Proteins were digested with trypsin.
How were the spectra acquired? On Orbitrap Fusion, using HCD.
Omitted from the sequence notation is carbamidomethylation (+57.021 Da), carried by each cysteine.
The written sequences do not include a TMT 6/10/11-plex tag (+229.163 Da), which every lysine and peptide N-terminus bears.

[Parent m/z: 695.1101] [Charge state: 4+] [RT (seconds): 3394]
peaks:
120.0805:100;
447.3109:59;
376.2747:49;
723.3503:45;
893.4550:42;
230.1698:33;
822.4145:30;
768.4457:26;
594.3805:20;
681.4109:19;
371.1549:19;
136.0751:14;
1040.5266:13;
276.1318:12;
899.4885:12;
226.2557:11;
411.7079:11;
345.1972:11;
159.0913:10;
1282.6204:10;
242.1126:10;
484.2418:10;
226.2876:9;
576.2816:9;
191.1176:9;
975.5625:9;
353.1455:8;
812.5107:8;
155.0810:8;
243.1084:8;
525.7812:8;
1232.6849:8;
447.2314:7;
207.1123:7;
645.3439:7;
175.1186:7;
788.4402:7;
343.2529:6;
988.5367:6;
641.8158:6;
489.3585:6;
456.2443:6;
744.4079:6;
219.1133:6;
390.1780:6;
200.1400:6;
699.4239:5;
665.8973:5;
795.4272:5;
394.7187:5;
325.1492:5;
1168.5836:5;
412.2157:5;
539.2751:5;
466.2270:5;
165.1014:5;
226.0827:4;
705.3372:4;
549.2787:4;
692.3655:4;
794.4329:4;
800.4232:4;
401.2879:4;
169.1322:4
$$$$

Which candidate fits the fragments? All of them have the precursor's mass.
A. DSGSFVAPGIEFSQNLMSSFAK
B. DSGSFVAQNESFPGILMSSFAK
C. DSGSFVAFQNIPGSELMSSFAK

The answer is C. How many b and y ions match? 11 for A, 11 for B and 14 for C.

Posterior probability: 99%
Peak annotations: [(376.27, "y1"), (447.31, "y2"), (594.38, "y3"), (681.41, "y4"), (768.45, "y5"), (899.49, "y6"), (345.20, "b1"), (576.28, "b4"), (723.35, "b5"), (822.41, "b6"), (893.46, "b7"), (1040.53, "b8"), (1168.58, "b9"), (1282.62, "b10"), (705.34, "b5-18"), (155.08, "internal-PG"), (191.12, "internal-AF-28"), (219.11, "internal-AF"), (242.11, "internal-PGS"), (243.11, "internal-QN"), (276.13, "internal-FQ"), (371.15, "internal-PGSE"), (390.18, "internal-FQN"), (484.24, "internal-PGSEL"), (120.08, "immonium F"), (230.17, "whole tag")]